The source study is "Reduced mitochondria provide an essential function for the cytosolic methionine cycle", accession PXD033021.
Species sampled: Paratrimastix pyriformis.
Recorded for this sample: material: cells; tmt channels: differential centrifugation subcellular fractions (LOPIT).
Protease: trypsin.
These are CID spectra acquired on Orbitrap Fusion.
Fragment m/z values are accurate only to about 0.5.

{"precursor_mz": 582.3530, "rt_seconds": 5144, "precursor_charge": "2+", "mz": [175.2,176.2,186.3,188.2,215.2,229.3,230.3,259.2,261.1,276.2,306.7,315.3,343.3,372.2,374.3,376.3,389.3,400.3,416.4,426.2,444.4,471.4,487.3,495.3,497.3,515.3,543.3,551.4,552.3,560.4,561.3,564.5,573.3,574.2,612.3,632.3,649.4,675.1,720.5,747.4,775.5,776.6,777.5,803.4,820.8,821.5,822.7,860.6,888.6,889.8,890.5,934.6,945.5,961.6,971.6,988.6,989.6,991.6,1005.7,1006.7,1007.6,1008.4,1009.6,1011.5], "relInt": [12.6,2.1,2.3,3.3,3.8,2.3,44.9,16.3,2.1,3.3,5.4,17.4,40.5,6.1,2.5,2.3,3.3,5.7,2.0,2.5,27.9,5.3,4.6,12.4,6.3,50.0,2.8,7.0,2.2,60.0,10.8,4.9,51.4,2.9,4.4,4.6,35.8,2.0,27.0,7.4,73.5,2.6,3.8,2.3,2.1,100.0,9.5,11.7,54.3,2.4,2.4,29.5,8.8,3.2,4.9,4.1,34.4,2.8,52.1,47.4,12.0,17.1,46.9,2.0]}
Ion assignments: 175.2 [y1] | 259.2 [y2-NH3] | 276.2 [y2] | 315.3 [a1] | 343.3 [b1] | 372.2 [y3-NH3] | 389.3 [y3] | 416.4 [a2] | 444.4 [b2] | 487.3 [a3] | 497.3 [b3-H2O] | 515.3 [b3] | 573.3 [precursor-H2O²⁺] | 632.3 [y5-NH3] | 649.4 [y5] | 720.5 [y6] | 775.5 [b5] | 776.6 [b5 iso1] | 803.4 [y7-H2O] | 821.5 [y7] | 822.7 [y7 iso1] | 860.6 [a6] | 888.6 [b6] | 961.6 [a7] | 971.6 [b7-H2O] | 989.6 [b7]
Putative IDs:
#1 (tmt)-LTAPYITR, probability 99%
Modified residues: a TMT 6/10/11-plex tag on the N-terminus | Calculated monoisotopic mass: 1162.6913 Da | Precursor mass error: +0.1 ppm | Bonds covered: 6 of 7 | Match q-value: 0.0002 | Organism: Paratrimastix pyriformis | Measured neutral mass: 1162.691 Da | Residues whose order the peaks leave open: P4-Y5